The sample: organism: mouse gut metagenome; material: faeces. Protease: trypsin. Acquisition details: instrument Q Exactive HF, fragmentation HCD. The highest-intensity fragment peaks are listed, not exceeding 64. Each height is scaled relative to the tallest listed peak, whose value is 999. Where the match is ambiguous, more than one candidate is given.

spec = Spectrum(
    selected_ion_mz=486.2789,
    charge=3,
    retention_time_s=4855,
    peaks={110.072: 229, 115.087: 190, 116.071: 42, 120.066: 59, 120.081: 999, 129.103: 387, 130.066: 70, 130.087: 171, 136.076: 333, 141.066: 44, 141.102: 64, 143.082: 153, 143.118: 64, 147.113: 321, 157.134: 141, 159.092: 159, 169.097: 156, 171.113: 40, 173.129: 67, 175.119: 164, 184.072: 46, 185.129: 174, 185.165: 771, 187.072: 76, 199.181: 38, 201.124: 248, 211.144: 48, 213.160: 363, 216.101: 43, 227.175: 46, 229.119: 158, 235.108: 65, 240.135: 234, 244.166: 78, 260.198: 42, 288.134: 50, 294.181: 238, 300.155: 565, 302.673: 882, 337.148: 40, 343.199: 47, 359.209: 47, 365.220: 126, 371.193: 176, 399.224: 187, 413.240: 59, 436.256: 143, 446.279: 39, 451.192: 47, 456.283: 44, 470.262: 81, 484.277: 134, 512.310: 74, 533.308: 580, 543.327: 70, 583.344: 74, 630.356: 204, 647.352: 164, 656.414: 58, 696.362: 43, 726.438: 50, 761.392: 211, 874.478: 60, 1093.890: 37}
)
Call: VLADLALNNPAAFK
Estimated confidence: 0.99
Modifications: none; Calculated mass: 1455.8086 Da; Mass error: +4.3 ppm; Matched intensity: 67%; Bonds covered: 11 of 13; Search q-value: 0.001; Residues the ladder does not order: V1-L2, A3-D4
Peak labels: imm. F = 120.081 | a2 = 185.165 | y5 = 533.308 | int. LAD = 300.155 | y1-H2O = 129.103 | b2 = 213.160 | y1 = 147.113 | int. DL-CO = 201.124 | y2 = 294.181 | int. PAA = 240.135 | y7 = 761.392 | int. AA-CO = 115.087 | b4 = 399.224 | int. ADLA = 371.193 | int. LA = 185.129 | y1-NH3 = 130.087 | y6 = 647.352 | int. DL = 229.119 | int. PA = 169.097 | int. AA = 143.082 | y4 = 436.256 | int. LA-CO = 157.134 | y3 = 365.220 | int. AD = 187.072 | b6 = 583.344 | b5 = 512.310 | int. PA-CO = 141.102 | y8 = 874.478 | int. LADL = 413.240